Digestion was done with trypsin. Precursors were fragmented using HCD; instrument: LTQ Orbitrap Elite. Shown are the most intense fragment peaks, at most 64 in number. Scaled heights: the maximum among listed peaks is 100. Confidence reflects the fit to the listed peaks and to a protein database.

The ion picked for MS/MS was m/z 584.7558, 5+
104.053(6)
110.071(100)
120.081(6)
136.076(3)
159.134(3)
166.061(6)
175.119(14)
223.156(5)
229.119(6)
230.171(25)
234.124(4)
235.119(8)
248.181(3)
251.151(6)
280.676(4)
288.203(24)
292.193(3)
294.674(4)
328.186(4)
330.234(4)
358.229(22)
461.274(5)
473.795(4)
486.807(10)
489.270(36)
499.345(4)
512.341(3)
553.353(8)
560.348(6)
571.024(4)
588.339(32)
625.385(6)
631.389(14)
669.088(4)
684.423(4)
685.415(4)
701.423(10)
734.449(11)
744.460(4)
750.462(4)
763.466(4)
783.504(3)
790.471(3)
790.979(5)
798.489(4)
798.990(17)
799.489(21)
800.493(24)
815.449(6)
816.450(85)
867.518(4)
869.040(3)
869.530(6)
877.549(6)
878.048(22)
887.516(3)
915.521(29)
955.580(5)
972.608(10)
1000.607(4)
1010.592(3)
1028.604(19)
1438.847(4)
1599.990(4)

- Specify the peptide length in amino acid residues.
  20 residues.

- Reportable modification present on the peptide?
  Yes. Modification(s): a TMT 6/10/11-plex tag on the N-terminus, a TMT 6/10/11-plex tag on K11 and a TMT 6/10/11-plex tag on K16.

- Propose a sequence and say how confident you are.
  1. (tmt)-QMVIDVLHPGK(tmt)ATVPK(tmt)TEIR (confident)

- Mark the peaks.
  175.119 -> y1, 288.203 -> y2, 972.608 -> y6, 486.807 -> y6^2+, 553.353 -> y11^3+, 878.048 -> y12^2+, 631.389 -> y13^3+, 669.088 -> y14^3+, 358.229 -> b1, 489.270 -> b2, 588.339 -> b3, 701.423 -> b4, 816.450 -> b5, 915.521 -> b6, 1028.604 -> b7, 955.580 -> y6-NH3, 869.040 -> y12-H2O^2+, 869.530 -> y12-NH3^2+, 1010.592 -> b7-H2O, 330.234 -> a1, 461.274 -> a2, 560.348 -> a3, 1000.607 -> a7, 223.156 -> internal LH-CO, 229.119 -> internal ID, 235.119 -> internal HP, 251.151 -> internal LH, 328.186 -> internal VID, 512.341 -> internal PGK(tmt), 684.423 -> internal PGK(tmt)AT, 798.489 -> internal PK(tmt)TEI, 104.053 -> immonium M, 110.071 -> immonium H, 230.171 -> cleaved tag